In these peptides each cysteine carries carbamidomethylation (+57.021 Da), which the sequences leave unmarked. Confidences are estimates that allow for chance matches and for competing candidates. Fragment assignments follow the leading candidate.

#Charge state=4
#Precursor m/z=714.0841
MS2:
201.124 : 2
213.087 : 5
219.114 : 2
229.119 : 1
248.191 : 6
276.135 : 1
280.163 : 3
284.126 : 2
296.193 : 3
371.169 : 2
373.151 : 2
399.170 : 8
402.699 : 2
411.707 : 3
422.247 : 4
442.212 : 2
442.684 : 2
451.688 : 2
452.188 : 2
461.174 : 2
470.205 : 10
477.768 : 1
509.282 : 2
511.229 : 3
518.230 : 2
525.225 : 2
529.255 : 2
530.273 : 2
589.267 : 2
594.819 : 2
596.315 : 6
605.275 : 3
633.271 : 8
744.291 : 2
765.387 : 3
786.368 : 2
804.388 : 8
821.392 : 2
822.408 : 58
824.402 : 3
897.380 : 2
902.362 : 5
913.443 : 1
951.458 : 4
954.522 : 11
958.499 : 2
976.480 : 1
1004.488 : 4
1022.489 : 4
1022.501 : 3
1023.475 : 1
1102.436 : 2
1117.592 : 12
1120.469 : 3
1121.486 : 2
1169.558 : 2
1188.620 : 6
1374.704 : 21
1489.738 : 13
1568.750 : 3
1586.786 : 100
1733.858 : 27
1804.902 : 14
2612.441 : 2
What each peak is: y_14 at 1586.786; y_8 at 822.408; y_15 at 1733.858; y_12 at 1374.704; y_16 at 1804.902; y_13 at 1489.738; y_10 at 1117.592; y_9 at 954.522; internal PDWA at 470.205; internal PDW at 399.170; internal PDWAY at 633.271; b_8-H3PO4 at 804.388; y_6 at 596.315; y_11 at 1188.620; b_8 at 902.362; internal PD at 213.087; b_9-H3PO4 at 951.458; y_4 at 422.247; b_10-H3PO4 at 1022.489; y_8(2+) at 411.707; b_10 at 1120.469; internal YK[+4.0251] at 296.193; y_14-H2O at 1568.750; b_2 at 280.163; internal PDWAYK[+4.0251] at 765.387; internal FA at 219.114; y_11(2+) at 594.819; b_9(2+) at 525.225; b_8-H2O(2+) at 442.684; internal PADTGF at 589.267; y_5 at 509.282; internal DWA at 373.151; b_11-H3PO4 at 1169.558; b_8-H3PO4(2+) at 402.699; internal PAD at 284.126; b_6 at 744.291; b_3 at 461.174; b_8(2+) at 451.688; internal GFA at 276.135; y_9(2+) at 477.768; y_17(2+) at 976.480
Match: M[+15.9949]K[+4.0251]T[+79.9663]PADTGFAFPDWAYK[+4.0251]PESSPGSR[+6.0201]
Confidence: 0.99
Modifications: oxidation on M1, a SILAC label on K2, phosphorylation on T3, a SILAC label on K17 and a heavy SILAC label on R25
Chemical formula: C118[13C]6H172[2H]8N31O42PS
Explained intensity: 88%
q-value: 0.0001
Stretches of unproven order: M1-K2, P4-D6, T7-G8, P18-E19, P22-R25

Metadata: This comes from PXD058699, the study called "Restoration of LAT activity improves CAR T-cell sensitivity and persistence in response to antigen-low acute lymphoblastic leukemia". Species: Homo sapiens. The digestion used trypsin. Recorded on Q Exactive HF-X. Where isotope peaks gave a fragment's charge, it was converted to its singly charged m/z.